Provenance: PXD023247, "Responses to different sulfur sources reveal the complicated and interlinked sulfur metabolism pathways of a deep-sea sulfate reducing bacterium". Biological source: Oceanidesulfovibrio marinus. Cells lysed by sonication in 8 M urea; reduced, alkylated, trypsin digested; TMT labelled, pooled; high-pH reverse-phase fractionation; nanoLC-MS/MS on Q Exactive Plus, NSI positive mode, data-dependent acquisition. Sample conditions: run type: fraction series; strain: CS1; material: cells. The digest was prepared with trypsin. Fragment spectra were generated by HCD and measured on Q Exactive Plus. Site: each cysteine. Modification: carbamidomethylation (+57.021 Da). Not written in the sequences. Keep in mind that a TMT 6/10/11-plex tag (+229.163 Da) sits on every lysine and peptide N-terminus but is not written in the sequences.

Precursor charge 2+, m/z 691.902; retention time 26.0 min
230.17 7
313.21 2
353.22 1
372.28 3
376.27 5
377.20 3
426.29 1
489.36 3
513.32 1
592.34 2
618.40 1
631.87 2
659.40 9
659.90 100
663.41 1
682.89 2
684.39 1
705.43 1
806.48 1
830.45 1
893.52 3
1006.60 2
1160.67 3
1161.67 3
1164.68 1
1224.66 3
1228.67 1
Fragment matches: 376.27 -> y1 | 489.36 -> y2 | 618.40 -> y3 | 705.43 -> y4 | 353.22 -> y4++ | 806.48 -> y5 | 893.52 -> y6 | 1006.60 -> y7 | 377.20 -> b1 | 426.29 -> b2-CH4SO | 513.32 -> b3-CH4SO | 830.45 -> b6-CH4SO | 659.90 -> prec-CH4SO++ | 682.89 -> prec-H2O++ | 230.17 -> cleaved tag
Proposed sequence: M(+15.99)ISTSEIK
Conf.: good
Modified residues: oxidation on M1; Calculated mass: 1381.7892 Da; Explained intensity: 81%; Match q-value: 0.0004; Termini: one end was not made by the enzyme; Residues whose order the peaks leave open: none